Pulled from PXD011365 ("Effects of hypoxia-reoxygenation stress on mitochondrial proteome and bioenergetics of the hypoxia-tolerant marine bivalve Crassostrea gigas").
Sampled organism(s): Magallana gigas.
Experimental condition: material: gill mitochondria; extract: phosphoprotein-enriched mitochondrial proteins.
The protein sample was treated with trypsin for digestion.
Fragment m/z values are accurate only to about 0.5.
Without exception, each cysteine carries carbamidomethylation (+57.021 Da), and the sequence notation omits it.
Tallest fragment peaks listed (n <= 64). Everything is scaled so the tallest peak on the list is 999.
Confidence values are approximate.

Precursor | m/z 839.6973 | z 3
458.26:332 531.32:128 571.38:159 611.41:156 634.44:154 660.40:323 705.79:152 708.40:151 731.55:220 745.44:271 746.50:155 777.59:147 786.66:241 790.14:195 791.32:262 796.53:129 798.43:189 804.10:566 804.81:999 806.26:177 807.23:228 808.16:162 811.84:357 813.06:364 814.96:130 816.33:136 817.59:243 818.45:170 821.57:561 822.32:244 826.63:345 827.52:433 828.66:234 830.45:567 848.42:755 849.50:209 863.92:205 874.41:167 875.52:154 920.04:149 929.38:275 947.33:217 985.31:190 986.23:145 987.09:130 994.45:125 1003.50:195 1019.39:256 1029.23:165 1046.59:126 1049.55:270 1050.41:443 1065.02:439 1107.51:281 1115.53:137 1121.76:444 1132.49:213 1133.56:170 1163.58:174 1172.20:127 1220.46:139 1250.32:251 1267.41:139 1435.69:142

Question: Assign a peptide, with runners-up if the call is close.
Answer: GFCHLYSGQEACCVGMEAAITR
Est. probability: 0.99
Could also be: -

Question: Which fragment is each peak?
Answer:
531.32: y5
660.40: y6 +E
791.32: y7 +M
848.42: y8 +G
947.33: y9 +V
1107.51: y10 +C
1267.41: y11 +C
634.44: y11++
798.43: y14++ +QEA
1050.41: b9
705.79: b12++ +EAC
863.92: b15++ +CVG
1029.23: b18++ +MEA
1065.02: b19++ +A
1121.76: b20++ +I
1172.20: b21++ +T
826.63: y15++ or b14-H2O++
929.38: b16++ or y9-H2O
849.50: y8 isotope

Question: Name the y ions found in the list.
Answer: y5, y6, y7, y8, y9, y10, y11 and y14.

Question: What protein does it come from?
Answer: pyruvate dehydrogenase (acetyl-transferring) (CGI_10004181, K1QI11), residues 88 to 109 (not unique: other genes encoding it, 2).

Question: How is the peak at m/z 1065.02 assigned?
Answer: m/z 1065.02 is b19++: the first 19 residues (GFCHLYSGQEACCVGMEAA), charge 2+.